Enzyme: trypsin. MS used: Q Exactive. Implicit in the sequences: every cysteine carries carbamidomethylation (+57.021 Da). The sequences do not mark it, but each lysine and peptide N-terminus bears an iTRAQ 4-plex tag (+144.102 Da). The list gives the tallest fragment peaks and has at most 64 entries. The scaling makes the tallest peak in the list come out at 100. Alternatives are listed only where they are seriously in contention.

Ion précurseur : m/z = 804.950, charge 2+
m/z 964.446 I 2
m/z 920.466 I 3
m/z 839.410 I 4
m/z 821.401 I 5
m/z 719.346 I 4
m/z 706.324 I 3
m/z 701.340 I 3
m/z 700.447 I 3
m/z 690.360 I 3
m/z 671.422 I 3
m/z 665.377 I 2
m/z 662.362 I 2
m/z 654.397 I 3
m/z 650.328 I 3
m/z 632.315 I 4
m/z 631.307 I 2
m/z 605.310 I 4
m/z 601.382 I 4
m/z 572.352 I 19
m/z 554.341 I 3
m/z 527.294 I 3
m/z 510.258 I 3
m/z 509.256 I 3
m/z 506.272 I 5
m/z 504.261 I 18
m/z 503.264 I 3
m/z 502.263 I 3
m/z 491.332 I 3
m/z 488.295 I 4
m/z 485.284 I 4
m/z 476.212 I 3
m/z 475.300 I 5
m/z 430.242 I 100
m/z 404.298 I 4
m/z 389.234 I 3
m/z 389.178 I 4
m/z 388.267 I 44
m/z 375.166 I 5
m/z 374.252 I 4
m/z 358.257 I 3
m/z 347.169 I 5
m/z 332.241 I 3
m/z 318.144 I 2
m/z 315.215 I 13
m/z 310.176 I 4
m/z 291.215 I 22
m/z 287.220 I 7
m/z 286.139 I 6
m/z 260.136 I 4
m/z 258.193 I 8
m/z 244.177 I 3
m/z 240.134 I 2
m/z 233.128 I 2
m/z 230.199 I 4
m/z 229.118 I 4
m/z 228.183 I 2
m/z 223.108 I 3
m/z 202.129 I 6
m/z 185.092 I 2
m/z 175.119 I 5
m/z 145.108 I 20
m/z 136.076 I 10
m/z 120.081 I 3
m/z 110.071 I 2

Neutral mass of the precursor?
Neutral mass: 1607.885 Da; formula: (m/z − 1.00728) × 2.

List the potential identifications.
IMN(+0.98)TFSVVPSPK (high)

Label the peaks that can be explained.
F immonium 120.08, whole tag 145.11, a1 230.20, b1 258.19, y1 291.22, y2 388.27, b2 389.23, y3 475.30, b3 504.26, y4-H2O 554.34, y4 572.35, b4 605.31, y5-NH3 654.40, y5 671.42, b6-H2O 821.40, b6 839.41, b7-H2O 920.47

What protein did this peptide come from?
Tubulin beta-3 chain (Tubb3, Q9ERD7), residues 163 to 174 (not unique: other genes encoding it, 3).

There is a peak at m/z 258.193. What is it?
The ion observed at m/z 258.193 is b1. It represents the first residue (I), charge 1+.

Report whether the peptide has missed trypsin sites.
No, none.

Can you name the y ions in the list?
y1, y2, y3, y4 and y5.